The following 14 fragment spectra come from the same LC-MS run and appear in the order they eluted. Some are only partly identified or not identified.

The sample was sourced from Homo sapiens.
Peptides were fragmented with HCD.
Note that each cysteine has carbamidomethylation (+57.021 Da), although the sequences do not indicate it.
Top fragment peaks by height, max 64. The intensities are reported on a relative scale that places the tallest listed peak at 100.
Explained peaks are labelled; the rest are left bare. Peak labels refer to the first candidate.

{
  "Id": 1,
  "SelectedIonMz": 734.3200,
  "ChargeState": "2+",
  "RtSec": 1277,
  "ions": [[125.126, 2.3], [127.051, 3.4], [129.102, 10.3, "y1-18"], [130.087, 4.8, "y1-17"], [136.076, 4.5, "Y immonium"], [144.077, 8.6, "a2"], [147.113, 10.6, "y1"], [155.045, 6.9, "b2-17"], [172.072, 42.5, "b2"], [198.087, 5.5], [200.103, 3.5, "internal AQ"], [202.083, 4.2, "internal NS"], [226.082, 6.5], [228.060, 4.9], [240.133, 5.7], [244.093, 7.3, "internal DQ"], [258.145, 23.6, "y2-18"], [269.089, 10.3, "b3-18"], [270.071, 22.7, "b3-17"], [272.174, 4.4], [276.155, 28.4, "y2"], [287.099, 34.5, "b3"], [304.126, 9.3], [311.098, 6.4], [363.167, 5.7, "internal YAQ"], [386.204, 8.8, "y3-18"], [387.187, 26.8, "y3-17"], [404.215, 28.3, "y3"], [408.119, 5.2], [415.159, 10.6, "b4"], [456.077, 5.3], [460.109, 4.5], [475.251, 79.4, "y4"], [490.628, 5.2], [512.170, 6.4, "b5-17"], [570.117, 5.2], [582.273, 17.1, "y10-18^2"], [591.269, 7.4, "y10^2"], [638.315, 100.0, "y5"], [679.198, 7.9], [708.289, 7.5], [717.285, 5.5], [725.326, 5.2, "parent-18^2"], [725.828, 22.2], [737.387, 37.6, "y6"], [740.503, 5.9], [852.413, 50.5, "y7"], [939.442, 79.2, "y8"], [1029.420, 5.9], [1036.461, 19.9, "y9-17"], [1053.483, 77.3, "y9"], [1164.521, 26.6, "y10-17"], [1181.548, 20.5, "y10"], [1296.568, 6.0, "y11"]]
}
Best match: NGDQNSDVYAQEK
Match probability: 99%
Matched intensity: 87% | From protein: Farnesyl pyrophosphate synthase (FDPS, P14324) | Taxon: Homo sapiens | Observed mass: 1466.625 Da

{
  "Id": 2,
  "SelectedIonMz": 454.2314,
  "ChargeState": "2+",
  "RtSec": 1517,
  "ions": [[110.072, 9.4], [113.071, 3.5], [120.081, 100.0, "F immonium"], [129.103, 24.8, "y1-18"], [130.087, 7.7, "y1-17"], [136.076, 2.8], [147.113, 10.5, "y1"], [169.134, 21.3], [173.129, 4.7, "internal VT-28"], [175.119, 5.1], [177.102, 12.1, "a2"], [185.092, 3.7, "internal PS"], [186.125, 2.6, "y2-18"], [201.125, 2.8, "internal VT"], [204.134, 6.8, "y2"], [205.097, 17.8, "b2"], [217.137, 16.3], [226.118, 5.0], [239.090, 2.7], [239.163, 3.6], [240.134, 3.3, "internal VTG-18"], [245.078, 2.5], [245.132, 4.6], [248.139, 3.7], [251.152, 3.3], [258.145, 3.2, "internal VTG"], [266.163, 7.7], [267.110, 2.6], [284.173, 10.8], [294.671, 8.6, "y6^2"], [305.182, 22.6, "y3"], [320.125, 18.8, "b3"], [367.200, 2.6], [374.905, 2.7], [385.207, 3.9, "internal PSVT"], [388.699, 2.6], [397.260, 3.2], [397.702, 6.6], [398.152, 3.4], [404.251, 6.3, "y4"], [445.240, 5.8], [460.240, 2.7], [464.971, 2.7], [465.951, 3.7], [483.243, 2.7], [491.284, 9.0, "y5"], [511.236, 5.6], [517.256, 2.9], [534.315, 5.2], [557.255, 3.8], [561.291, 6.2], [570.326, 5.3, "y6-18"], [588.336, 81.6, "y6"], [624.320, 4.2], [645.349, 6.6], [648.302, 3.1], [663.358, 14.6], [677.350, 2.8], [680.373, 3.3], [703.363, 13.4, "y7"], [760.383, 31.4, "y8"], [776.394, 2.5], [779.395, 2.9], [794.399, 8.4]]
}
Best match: FGDPSVTGK
Match probability: 99%
Matched intensity: 65% | From protein: Farnesyl pyrophosphate synthase (FDPS, P14324) | Taxon: Homo sapiens | Observed mass: 906.448 Da

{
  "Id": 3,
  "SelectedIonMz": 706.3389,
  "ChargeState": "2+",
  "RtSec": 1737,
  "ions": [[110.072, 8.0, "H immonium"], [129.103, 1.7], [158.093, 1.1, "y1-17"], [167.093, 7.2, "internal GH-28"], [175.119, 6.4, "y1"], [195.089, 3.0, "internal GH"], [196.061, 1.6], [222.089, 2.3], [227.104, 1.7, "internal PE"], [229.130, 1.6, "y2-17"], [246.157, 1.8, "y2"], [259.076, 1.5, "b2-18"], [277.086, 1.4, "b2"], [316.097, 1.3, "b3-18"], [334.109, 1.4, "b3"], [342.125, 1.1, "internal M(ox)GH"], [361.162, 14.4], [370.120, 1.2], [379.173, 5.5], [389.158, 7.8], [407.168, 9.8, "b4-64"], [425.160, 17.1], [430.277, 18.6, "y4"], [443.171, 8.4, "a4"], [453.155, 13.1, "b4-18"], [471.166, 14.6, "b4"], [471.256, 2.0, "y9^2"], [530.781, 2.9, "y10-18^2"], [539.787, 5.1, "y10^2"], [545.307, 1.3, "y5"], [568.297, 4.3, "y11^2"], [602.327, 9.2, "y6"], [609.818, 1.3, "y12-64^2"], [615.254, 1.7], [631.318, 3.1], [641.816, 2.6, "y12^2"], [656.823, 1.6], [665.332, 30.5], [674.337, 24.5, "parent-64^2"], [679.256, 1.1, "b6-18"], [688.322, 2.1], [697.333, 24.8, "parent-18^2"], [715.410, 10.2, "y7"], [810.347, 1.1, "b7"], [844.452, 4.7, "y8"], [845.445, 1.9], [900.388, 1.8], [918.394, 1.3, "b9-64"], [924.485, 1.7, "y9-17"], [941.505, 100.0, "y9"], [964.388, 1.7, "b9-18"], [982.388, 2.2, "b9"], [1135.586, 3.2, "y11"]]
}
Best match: EM(ox)GHPEIGDAIAR
Match probability: 99%
Matched intensity: 77% | From protein: Farnesyl pyrophosphate synthase (FDPS, P14324) | Taxon: Homo sapiens | Observed mass: 1410.663 Da

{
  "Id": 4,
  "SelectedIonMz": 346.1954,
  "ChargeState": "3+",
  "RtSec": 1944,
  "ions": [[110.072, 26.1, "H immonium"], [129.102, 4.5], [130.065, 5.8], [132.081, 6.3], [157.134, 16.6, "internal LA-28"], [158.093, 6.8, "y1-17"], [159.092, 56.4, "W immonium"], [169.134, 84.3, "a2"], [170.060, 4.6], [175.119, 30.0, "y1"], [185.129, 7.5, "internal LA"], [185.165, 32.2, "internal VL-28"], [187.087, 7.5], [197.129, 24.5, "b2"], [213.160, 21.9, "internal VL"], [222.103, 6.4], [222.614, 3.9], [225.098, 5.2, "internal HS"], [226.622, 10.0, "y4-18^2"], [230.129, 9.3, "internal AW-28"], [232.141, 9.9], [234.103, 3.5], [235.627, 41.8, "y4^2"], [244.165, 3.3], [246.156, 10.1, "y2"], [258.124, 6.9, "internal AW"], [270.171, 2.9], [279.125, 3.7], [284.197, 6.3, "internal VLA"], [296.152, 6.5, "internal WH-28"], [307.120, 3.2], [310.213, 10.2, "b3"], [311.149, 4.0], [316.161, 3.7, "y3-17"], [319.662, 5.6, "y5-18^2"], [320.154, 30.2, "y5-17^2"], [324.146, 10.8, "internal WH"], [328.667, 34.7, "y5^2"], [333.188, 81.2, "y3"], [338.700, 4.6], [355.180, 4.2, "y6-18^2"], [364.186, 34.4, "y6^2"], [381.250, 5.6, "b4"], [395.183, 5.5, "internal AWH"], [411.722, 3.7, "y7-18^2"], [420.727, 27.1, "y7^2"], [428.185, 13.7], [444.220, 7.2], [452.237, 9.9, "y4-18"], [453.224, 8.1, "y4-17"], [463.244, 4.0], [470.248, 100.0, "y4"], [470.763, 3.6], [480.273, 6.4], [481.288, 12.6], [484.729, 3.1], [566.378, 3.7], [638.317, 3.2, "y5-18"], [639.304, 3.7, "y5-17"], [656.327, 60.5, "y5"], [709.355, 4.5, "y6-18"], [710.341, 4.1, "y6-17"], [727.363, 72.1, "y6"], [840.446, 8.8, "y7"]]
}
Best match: PVLAWHSAR
Match probability: 99%
Matched intensity: 88% | From protein: Farnesyl pyrophosphate synthase (FDPS, P14324) | Taxon: Homo sapiens | Observed mass: 1035.564 Da

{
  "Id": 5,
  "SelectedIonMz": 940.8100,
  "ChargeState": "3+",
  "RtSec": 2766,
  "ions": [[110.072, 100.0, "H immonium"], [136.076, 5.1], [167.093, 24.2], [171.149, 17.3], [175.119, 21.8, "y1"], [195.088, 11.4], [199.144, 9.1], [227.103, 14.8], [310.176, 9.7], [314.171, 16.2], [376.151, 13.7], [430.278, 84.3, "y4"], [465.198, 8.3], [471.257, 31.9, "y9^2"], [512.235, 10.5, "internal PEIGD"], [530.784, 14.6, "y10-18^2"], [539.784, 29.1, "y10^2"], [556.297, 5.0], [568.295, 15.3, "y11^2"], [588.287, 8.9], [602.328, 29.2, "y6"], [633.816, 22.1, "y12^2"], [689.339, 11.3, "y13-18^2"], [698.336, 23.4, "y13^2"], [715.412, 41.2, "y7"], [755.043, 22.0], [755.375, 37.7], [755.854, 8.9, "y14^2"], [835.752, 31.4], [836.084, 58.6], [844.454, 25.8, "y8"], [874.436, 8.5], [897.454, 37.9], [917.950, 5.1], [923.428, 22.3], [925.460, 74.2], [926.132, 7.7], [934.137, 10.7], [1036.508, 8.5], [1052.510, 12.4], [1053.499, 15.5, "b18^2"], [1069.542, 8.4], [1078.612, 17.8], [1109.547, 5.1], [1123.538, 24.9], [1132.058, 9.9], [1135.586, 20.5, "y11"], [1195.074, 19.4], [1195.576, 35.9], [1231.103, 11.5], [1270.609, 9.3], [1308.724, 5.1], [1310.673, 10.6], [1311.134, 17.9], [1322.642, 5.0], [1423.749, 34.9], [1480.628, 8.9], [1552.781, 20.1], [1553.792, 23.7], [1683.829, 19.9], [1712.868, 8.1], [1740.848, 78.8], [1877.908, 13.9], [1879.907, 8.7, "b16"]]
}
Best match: HFSQIVRVLTEDEMGHPEIGDAIAR
Match probability: 90%
Matched intensity: 37% | From protein: Farnesyl pyrophosphate synthase (FDPS, P14324) | Taxon: Homo sapiens | Observed mass: 2819.408 Da

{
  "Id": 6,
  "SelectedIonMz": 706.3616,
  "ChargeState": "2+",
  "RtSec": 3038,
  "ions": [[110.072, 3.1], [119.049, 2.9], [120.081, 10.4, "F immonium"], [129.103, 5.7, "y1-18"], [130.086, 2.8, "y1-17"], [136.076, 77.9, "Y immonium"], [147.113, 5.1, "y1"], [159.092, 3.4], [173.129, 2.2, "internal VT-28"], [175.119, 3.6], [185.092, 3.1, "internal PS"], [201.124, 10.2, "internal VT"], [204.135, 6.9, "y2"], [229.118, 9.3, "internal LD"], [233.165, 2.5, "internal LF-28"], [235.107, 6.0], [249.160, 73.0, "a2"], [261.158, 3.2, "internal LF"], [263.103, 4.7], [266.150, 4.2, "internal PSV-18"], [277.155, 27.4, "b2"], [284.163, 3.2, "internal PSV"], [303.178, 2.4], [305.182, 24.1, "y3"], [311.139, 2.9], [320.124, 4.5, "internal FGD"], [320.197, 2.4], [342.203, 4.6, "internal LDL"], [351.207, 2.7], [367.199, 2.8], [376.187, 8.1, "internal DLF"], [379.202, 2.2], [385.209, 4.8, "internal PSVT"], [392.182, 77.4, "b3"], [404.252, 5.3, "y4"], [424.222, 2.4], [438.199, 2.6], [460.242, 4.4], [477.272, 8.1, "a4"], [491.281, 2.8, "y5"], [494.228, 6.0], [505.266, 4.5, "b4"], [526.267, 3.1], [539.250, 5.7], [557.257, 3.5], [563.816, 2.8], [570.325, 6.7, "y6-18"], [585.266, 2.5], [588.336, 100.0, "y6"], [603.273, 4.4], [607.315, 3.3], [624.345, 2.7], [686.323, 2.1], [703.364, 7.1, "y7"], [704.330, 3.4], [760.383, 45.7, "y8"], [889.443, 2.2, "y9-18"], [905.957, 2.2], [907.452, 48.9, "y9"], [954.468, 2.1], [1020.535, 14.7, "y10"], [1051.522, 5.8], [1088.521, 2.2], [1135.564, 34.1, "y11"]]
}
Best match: YLDLFGDPSVTGK
Match probability: 99%
Matched intensity: 87% | From protein: Farnesyl pyrophosphate synthase (FDPS, P14324) | Taxon: Homo sapiens | Observed mass: 1410.709 Da

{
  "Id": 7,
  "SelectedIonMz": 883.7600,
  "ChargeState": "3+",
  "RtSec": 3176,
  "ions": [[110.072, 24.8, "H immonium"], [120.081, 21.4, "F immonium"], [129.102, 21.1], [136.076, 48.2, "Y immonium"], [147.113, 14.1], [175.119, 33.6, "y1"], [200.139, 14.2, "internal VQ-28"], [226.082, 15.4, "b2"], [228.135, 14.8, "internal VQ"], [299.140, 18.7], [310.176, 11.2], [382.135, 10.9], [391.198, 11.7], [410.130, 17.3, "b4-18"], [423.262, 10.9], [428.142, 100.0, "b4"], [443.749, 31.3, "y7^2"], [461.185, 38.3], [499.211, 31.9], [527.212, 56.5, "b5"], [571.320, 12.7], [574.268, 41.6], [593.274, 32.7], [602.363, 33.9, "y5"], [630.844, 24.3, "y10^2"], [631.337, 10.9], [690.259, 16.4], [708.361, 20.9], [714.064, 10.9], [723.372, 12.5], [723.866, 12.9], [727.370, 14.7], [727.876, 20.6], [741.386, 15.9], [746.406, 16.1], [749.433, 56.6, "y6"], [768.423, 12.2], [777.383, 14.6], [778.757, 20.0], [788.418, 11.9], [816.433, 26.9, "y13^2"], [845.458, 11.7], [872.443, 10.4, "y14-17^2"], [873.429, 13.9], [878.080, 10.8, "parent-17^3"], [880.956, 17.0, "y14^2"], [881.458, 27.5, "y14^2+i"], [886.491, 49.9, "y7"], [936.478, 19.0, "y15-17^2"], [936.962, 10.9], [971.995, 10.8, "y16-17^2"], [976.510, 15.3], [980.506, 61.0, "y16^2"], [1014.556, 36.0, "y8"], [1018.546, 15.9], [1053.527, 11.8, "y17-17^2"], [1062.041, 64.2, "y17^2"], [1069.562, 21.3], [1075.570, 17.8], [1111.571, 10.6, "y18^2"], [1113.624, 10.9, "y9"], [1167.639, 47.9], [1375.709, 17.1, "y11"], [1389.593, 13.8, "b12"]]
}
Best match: (pyro)-QNSDVYAQEKQDFVQHFSQIVR
Match probability: 99%
Matched intensity: 59% | From protein: Farnesyl pyrophosphate synthase (FDPS, P14324) | Taxon: Homo sapiens | Observed mass: 2648.258 Da

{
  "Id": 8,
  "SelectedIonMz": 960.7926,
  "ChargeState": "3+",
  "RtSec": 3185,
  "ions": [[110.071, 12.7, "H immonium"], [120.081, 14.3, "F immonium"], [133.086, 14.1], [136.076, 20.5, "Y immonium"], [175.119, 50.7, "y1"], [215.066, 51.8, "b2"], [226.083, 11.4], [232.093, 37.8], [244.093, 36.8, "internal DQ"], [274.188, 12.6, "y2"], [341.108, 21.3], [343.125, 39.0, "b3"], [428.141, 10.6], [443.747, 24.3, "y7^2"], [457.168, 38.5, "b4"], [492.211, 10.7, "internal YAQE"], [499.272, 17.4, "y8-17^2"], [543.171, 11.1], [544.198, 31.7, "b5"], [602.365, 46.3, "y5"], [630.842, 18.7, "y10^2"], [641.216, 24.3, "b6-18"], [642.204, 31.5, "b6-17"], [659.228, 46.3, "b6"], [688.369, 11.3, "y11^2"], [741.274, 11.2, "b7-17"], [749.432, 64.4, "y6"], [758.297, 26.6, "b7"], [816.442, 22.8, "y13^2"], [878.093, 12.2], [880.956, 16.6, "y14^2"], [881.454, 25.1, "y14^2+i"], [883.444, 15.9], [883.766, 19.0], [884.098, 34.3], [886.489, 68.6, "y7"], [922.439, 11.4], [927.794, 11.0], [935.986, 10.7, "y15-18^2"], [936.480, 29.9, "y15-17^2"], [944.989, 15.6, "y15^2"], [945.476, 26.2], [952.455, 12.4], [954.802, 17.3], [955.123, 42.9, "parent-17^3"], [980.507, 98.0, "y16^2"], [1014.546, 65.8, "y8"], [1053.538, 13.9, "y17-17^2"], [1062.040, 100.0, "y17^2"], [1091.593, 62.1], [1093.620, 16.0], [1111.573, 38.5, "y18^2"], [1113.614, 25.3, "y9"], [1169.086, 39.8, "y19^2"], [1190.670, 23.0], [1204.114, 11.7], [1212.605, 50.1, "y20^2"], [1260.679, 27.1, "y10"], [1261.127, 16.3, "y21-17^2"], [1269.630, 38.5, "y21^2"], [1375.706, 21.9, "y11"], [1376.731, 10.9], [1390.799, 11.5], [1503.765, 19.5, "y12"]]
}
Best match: (ac)-GDQNSDVYAQEKQDFVQHFSQIVR
Match probability: 99%
Matched intensity: 78% | From protein: Farnesyl pyrophosphate synthase (FDPS, P14324) | Taxon: Homo sapiens | Observed mass: 2879.356 Da

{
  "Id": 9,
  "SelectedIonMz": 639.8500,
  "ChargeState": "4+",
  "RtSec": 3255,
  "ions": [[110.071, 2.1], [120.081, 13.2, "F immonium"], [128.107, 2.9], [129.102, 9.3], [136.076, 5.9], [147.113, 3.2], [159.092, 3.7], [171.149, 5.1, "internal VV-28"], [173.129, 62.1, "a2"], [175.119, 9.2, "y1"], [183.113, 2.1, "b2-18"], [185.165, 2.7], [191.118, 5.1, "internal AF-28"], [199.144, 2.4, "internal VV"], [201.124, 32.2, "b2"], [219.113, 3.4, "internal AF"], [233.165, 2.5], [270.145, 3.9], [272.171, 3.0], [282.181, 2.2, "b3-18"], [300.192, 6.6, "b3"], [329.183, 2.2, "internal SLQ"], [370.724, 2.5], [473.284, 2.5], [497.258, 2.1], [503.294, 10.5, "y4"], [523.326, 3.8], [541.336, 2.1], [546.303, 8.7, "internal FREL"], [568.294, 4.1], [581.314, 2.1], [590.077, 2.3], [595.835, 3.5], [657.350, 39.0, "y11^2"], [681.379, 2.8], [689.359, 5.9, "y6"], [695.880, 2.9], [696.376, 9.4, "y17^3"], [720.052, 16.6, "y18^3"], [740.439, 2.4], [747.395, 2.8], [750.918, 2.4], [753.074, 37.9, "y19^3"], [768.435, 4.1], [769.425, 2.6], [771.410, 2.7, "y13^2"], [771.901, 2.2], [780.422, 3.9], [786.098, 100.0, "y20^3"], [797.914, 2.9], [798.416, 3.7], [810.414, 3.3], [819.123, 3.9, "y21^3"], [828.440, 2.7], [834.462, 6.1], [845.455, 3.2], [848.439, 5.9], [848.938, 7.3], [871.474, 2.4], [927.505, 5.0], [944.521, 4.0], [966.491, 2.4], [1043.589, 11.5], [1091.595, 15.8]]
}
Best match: TVVVAFRELVEPRKQDADSLQR
Match probability: 90%
Matched intensity: 70% | From protein: Farnesyl pyrophosphate synthase (FDPS, P14324) | Taxon: Homo sapiens | Observed mass: 2555.371 Da

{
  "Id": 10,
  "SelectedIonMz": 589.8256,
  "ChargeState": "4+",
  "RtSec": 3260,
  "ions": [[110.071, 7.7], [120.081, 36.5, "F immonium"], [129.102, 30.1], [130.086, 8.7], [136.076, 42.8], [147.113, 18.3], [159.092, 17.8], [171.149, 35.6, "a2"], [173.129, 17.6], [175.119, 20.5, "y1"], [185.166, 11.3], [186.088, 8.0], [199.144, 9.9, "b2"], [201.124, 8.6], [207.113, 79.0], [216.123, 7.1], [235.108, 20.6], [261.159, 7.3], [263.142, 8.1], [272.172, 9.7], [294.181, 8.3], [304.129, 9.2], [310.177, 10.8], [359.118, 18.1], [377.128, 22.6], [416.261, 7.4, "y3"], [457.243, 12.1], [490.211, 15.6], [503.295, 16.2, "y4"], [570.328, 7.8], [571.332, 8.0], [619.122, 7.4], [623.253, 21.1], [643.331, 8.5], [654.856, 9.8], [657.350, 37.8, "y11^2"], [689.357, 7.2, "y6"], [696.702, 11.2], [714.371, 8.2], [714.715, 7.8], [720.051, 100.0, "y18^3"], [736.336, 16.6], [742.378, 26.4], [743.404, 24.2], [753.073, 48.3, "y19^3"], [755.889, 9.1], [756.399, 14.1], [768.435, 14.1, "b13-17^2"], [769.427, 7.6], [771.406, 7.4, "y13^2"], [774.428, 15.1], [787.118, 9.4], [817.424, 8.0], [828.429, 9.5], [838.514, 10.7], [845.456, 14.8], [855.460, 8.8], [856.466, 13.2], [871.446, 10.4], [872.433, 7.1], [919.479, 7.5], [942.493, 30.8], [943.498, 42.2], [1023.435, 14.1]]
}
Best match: VVAFRELVEPRKQDADSLQR
Match probability: 90%
Matched intensity: 30% | From protein: Farnesyl pyrophosphate synthase (FDPS, P14324) | Taxon: Homo sapiens | Observed mass: 2355.273 Da

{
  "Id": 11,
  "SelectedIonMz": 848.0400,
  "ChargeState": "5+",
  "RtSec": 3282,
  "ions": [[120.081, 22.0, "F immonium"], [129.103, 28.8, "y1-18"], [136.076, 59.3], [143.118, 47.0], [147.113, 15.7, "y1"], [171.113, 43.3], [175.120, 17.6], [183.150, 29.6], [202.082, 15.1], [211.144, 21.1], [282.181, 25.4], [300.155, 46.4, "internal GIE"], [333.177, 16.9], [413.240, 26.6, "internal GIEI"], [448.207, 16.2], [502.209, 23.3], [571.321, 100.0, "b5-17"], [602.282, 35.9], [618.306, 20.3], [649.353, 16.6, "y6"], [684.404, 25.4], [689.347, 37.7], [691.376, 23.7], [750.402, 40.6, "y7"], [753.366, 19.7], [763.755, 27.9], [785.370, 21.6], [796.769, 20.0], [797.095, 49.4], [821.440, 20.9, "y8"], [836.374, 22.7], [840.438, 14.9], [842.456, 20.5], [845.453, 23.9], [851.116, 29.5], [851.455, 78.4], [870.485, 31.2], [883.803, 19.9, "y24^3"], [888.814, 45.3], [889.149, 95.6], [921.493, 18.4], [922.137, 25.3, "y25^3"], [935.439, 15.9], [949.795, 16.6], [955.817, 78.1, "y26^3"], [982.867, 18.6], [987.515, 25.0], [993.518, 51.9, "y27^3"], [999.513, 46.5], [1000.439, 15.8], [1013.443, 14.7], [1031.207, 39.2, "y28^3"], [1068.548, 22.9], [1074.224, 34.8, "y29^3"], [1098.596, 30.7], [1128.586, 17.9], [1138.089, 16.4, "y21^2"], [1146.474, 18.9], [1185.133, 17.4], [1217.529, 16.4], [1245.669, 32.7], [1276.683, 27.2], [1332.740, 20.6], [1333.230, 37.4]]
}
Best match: FQKALEKGIEILTDMSRPVELSDRETLLNSATTSLNSK at M+1
Match probability: 50%
Competing matches: FQ(deam)KALEKGIEILTDMSRPVELSDRETLLNSATTSLNSK 30%
From protein: T-complex protein 1 subunit delta (CCT4, P50991) | Taxon: Homo sapiens | Observed mass: 4235.164 Da (M+1 peak)

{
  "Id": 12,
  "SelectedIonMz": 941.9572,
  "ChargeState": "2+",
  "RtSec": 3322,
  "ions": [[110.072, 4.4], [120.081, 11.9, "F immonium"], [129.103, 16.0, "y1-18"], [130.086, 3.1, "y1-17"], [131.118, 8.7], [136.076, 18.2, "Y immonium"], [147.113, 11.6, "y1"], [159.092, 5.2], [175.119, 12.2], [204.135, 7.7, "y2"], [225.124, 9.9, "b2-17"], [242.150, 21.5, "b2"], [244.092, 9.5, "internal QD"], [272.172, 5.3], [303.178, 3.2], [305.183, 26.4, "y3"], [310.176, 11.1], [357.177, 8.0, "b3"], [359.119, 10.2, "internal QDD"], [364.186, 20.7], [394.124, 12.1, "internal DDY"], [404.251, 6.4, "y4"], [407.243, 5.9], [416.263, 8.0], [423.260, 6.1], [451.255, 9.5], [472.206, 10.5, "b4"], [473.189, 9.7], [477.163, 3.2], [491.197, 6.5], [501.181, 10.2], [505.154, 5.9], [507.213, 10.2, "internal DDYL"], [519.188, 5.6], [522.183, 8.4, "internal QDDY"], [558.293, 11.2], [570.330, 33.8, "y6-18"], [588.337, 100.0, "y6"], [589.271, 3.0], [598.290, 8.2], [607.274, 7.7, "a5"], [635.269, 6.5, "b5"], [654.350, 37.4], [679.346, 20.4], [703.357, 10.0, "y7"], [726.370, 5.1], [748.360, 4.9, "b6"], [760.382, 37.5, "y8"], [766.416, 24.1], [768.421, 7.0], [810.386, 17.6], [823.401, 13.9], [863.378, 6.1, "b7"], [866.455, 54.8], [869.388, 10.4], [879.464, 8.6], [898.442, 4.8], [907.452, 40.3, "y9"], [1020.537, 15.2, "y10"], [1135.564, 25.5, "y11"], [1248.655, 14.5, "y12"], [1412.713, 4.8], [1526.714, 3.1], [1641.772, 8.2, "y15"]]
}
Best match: IQDDYLDLFGDPSVTGK
Match probability: 99%
Matched intensity: 58% | From protein: Farnesyl pyrophosphate synthase (FDPS, P14324) | Taxon: Homo sapiens | Observed mass: 1881.900 Da

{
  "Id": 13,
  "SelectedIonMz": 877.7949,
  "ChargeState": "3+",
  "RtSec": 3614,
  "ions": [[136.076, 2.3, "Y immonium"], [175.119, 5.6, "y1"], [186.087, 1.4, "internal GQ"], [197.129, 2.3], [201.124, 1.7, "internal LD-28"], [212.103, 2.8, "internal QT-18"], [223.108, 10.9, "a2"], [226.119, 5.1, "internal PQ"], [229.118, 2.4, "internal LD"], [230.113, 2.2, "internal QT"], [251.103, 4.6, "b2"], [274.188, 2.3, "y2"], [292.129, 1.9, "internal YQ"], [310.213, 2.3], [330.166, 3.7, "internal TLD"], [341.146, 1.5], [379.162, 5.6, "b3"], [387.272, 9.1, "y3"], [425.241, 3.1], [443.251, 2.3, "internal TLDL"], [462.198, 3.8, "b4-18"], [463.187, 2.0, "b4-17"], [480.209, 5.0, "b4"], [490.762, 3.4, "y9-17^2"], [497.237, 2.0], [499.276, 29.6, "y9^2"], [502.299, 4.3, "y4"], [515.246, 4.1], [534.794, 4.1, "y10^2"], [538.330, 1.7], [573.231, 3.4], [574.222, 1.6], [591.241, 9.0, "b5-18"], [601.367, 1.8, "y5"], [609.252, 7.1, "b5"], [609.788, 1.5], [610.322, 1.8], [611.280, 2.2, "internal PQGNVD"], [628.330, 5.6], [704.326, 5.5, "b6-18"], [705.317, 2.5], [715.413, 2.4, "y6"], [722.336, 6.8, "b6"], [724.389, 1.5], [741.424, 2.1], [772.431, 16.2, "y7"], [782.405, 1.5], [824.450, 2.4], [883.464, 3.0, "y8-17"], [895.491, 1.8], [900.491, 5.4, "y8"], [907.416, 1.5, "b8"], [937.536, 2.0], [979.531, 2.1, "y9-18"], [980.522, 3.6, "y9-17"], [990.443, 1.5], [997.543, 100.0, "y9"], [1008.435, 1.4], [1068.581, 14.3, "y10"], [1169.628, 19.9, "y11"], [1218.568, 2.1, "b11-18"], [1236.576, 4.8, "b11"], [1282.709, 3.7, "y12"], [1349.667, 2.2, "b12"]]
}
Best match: SYQTEIGQTLDLLTAPQGNVDLVR
Match probability: 99%
Matched intensity: 87% | From protein: Farnesyl pyrophosphate synthase (FDPS, P14324) | Taxon: Homo sapiens | Observed mass: 2630.363 Da

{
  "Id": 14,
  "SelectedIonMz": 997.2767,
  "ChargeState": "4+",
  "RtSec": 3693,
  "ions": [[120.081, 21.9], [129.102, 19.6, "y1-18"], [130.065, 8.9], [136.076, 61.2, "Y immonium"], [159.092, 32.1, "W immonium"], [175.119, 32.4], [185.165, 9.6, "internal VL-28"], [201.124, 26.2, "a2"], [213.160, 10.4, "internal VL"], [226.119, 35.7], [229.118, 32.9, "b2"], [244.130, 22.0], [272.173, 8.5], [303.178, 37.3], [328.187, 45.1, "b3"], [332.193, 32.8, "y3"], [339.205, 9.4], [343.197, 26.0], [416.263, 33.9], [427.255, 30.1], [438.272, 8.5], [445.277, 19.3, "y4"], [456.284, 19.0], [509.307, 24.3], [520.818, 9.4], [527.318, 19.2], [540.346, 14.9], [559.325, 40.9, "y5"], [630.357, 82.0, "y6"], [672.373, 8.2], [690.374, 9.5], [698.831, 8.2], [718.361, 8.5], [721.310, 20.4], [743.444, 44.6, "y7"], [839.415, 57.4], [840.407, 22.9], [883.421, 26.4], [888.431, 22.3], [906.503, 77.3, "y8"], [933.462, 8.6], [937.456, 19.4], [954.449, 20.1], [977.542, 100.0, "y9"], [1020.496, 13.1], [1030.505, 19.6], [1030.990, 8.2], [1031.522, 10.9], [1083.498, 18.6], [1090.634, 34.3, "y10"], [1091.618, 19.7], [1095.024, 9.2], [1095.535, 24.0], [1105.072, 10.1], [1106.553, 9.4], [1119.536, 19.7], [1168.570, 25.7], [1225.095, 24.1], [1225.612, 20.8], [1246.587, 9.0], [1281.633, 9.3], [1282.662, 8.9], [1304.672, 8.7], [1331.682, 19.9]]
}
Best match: (ac)-SVVLAYSGGLDTSCILVWLKEQGYDVIAYLANIGQK
Match probability: 90%
Matched intensity: 43% | From protein: Argininosuccinate synthase (ASS1, P00966) | Taxon: Homo sapiens | Observed mass: 3985.078 Da